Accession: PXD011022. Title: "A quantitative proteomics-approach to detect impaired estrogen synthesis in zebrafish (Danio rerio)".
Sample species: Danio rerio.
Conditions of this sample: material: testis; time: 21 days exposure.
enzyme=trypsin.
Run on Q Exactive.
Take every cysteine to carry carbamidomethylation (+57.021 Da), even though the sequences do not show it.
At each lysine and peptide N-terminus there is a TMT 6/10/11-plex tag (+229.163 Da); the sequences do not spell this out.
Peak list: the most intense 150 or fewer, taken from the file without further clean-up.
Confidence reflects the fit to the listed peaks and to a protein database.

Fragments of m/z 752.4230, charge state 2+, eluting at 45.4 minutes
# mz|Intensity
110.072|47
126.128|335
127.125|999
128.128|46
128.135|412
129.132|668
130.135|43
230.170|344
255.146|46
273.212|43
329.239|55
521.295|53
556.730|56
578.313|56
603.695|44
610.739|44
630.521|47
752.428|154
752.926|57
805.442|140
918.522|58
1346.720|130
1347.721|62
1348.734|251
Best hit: AGYGINILGSGPR
Chance of being right: 0.90
Other contenders: none
Modifications: only the fixed ones; Elemental formula: C64[13C]4H111N18[15N]O19; Calculated monoisotopic mass: 1502.8408 Da; Share of listed intensity explained: 82%; Bonds covered: 4 of 12; Protein match: Complement component C9 (c9, B8A565); Protein's organism: Danio rerio; Measured neutral mass: 1502.831 Da; Order not shown by the fragments: A1-Y3, I5-N6, L8-R13
Marked peaks: 521.295 [b3], 578.313 [b4], 805.442 [b6], 918.522 [b7], 255.146 [y2-NH3], 273.212 [a1], 752.428 [prec 2+], 230.170 [whole tag], 126.128 [reporter ion], 127.125 [reporter ion], 128.128 [reporter ion], 128.135 [reporter ion], 129.132 [reporter ion], 130.135 [reporter ion], 752.926 [prec 2+ isotope]